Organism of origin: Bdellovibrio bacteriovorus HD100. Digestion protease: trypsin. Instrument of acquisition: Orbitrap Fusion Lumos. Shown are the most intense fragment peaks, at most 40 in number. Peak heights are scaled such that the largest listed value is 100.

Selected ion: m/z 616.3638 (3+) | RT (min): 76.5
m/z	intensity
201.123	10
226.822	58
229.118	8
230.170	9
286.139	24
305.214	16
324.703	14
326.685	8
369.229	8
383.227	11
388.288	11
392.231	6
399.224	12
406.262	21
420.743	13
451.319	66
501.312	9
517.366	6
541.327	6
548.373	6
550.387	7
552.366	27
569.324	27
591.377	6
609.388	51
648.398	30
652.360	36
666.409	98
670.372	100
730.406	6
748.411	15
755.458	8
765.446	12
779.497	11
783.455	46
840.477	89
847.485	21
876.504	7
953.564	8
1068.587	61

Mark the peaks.
201.123	internal-LD-CO
229.118	internal-LD
286.139	internal-GLD
305.214	whole tag
324.703	y4-H2O++
399.224	internal-IGLD
406.262	b1
451.319	y1
541.327	a2
552.366	y2
569.324	b2
591.377	y3-H2O
609.388	y3
648.398	y4-H2O
652.360	b3-H2O
666.409	y4
670.372	b3
755.458	a4
765.446	b4-H2O
779.497	y5
783.455	b4
840.477	b5
876.504	y6-H2O
953.564	b6
1068.587	b7

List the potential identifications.
[TMTpro]-TYTIGLDLGGTK[TMTpro]
Confidence in the match: 99%